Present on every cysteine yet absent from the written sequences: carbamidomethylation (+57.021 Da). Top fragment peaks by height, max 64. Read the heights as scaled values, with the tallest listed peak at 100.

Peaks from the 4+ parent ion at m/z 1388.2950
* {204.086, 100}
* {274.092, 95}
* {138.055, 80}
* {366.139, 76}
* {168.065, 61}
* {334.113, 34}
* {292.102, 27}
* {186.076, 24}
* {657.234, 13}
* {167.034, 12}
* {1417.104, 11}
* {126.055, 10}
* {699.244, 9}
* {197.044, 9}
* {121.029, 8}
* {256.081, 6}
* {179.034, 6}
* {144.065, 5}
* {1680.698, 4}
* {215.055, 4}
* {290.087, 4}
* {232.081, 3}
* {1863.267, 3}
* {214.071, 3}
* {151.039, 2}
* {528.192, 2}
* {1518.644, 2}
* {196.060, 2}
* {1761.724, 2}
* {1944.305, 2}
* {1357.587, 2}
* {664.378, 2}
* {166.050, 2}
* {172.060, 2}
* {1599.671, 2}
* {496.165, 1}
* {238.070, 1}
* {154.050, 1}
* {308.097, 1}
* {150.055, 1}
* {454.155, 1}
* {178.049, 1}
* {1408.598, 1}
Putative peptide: unassigned
Neutral mass: 5549.151 Da

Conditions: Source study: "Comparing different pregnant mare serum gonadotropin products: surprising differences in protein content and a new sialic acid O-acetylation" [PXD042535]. Sample: Equus caballus. The study compares the protein composition and the site-specific N-glycosylation of four commercial pregnant mare serum gonadotropin (equine chorionic gonadotropin) products by proteomics. Each product is one run, analysed for protein identification and glycopeptides. Sample conditions: material: pregnant mare serum gonadotropin product; product: company D. Proteins were digested with trypsin. Data were collected on Q Exactive.